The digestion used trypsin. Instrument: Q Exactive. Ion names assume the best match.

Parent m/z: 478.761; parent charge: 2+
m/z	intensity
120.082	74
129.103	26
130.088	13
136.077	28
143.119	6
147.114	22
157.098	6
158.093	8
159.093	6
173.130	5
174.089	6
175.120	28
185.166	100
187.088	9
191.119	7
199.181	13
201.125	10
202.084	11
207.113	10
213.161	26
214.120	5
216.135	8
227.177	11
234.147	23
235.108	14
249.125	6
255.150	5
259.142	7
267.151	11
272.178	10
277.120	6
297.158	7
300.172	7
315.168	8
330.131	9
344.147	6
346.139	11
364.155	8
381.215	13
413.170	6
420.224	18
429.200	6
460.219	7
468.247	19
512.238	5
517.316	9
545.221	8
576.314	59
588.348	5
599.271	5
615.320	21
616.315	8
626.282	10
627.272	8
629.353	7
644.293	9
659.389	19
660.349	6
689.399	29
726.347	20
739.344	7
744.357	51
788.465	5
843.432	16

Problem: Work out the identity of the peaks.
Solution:
| m/z | ion |
|---|---|
| 147.114 | y1 |
| 234.147 | y2 |
| 381.215 | y3 |
| 468.247 | y4 |
| 615.320 | y5 |
| 744.357 | y6 |
| 843.432 | y7 |
| 213.161 | b2 |
| 576.314 | b5 |
| 129.103 | y1-H2O |
| 130.088 | y1-NH3 |
| 216.135 | y2-H2O |
| 726.347 | y6-H2O |
| 185.166 | a2 |
| 207.113 | int. FS-CO |
| 235.108 | int. FS |
| 249.125 | int. EF-CO |
| 277.120 | int. EF |
| 364.155 | int. EFS |
| 120.082 | Imm-F |

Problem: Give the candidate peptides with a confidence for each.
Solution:
- LVEFSFSK	near certain, 99%

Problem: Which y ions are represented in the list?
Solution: y1, y2, y3, y4, y5, y6 and y7.